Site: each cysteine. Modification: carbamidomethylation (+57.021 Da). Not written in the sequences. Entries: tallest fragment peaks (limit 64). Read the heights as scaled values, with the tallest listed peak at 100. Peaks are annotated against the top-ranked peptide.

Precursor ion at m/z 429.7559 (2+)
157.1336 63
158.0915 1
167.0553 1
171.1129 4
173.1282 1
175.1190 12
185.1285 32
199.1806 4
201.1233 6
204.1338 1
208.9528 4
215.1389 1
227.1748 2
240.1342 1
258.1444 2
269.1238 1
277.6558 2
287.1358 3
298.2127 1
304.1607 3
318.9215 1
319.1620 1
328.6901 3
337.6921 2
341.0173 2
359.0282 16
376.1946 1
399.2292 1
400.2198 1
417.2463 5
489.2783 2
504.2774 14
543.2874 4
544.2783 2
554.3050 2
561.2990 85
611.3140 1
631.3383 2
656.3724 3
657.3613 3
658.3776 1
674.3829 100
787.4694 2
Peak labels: 175.1190 (y_1); 304.1607 (y_2); 417.2463 (y_3); 504.2774 (y_4); 561.2990 (y_5); 674.3829 (y_6); 337.6921 (y_6++); 787.4694 (y_7); 185.1285 (b_2); 298.2127 (b_3); 158.0915 (y_1-NH3); 287.1358 (y_2-NH3); 400.2198 (y_3-NH3); 543.2874 (y_5-H2O); 544.2783 (y_5-NH3); 656.3724 (y_6-H2O); 657.3613 (y_6-NH3); 328.6901 (y_6-H2O++); 157.1336 (a_2); 171.1129 (int(LG)); 173.1282 (int(SI-CO)); 199.1806 (int(LL-CO)); 201.1233 (int(SI)); 227.1748 (int(LL)); 240.1342 (int(LGS-H2O)); 258.1444 (int(LGS))
Interpretation: ALLGSIER
Confidence: high
PTMs: none
Chemical formula: C37H67N11O12
Precursor mass error: +0.2 ppm
Matched intensity: 90%
Bonds covered: 7 of 7
Organism: Aquifex aeolicus
Neutral mass: 857.497 Da

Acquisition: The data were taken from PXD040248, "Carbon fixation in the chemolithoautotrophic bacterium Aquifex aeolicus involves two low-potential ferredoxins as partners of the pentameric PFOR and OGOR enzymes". Species of origin: Aquifex aeolicus. Experimental condition: strain: VF5; material: cells; medium: SME mineral medium with thiosulfate under H2/CO2; time: late exponential phase; extract: total protein extract (5% SDS), S-Trap digestion. Proteins were subjected to digestion with trypsin. Recorded with HCD fragmentation (instrument: Q Exactive).